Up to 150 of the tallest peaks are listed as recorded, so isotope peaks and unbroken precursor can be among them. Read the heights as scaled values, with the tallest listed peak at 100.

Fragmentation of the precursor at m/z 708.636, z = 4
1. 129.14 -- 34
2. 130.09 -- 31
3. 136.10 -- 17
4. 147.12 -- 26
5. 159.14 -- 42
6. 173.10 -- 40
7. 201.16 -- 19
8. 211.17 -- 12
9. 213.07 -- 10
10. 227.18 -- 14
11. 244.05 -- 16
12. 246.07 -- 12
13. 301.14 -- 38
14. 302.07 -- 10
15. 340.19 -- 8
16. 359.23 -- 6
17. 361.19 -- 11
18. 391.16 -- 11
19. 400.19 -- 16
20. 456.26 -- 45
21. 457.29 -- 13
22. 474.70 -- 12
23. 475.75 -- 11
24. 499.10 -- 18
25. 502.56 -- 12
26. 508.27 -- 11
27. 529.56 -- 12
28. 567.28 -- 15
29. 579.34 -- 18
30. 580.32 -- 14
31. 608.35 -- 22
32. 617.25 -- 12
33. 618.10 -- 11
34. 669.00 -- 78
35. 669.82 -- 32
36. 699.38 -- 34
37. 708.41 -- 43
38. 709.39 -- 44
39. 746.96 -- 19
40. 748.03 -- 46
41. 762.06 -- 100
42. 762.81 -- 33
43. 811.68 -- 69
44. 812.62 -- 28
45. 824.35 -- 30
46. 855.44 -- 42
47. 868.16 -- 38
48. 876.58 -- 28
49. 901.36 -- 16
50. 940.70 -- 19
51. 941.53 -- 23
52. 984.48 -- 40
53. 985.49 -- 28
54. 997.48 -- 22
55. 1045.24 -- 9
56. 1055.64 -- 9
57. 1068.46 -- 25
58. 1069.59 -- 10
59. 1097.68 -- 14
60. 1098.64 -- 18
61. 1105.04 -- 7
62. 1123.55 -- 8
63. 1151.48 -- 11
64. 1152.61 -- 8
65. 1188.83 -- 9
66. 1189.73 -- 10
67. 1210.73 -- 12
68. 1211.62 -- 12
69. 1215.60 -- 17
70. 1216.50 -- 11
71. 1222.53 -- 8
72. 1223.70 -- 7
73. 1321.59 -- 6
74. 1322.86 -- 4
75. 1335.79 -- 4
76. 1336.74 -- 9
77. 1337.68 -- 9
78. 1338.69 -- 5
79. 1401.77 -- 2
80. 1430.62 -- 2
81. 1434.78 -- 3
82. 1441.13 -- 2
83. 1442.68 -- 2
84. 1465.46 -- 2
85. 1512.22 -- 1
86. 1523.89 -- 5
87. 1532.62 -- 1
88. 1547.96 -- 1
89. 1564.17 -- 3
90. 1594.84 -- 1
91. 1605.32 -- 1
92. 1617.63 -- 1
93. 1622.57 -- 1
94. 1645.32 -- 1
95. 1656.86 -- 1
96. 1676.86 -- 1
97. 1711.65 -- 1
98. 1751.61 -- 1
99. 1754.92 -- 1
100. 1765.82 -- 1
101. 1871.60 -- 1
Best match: YHVEVNRVPAGNWVLIEGVDQPIVK
Confidence in the match: secure, 99%
Modified residues: none; Elemental formula: C130H203N35O36; Calculated mass: 2830.5130 Da; Share of listed intensity explained: 50%; Cleavages seen: 15 of 24; Species: Xenopus laevis; Neutral mass: 2830.515 Da
What each peak is:
129.14 → y1-H2O
136.10 → Y immonium
147.12 → y1
159.14 → W immonium
246.07 → y2
301.14 → b2
359.23 → y3
400.19 → b3
456.26 → y4
457.29 → y4 M+1
499.10 → b8++
508.27 → b13+++
567.28 → y5-NH3
579.34 → b15+++
669.00 → b12++
699.38 → y6
762.06 → b13++
811.68 → b14++ or y22+++
855.44 → y8
868.16 → b15++
984.48 → y9
985.49 → y9 M+1
997.48 → b8
1097.68 → y10
1188.83 → b21++
1210.73 → y11
1211.62 → y11 M+1
1222.53 → b11
1223.70 → b11 M+1
1336.74 → b12
1337.68 → b12 M+1

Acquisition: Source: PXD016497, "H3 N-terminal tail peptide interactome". Taxonomy: Xenopus laevis. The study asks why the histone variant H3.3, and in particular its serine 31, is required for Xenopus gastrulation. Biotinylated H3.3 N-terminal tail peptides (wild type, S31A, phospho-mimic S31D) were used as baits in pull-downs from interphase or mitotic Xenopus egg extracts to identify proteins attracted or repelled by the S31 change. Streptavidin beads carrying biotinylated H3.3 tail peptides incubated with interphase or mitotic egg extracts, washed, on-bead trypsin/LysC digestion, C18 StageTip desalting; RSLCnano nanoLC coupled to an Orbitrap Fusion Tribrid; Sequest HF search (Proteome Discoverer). Peptides were produced with trypsin as the protease. How were the ions fragmented? By HCD. Fragment tolerance: 0.5 m/z.